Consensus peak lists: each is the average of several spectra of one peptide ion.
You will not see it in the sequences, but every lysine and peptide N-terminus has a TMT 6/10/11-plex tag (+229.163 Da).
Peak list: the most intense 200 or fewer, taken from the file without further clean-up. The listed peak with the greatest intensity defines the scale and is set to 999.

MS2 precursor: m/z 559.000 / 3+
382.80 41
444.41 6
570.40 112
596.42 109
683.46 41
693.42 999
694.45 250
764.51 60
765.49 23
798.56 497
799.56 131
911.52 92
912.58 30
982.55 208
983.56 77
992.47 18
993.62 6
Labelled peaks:
693.42: y7+
798.56: b5+
694.45: y7+ M+1
982.55: b7+
799.56: b5+ M+1
570.40: b3+
596.42: y6+
911.52: b6+
983.56: b7+ M+1
764.51: y8+
683.46: b4+
382.80: y8++
912.58: b6+ M+1
765.49: y8+ M+1
992.47: y10+
993.62: y10+ M+1
Peptide call: LNLLDLAPGGHLGR (probable, 90%)
Mods: only the fixed ones
Molecular formula: C72[13C]4H128N21[15N]O20
Theoretical neutral mass: 1673.9780 Da

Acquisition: The sample material stems from Zea mays. How were the ions fragmented? By CID. MS2 resolution: low (0.5 m/z tolerance).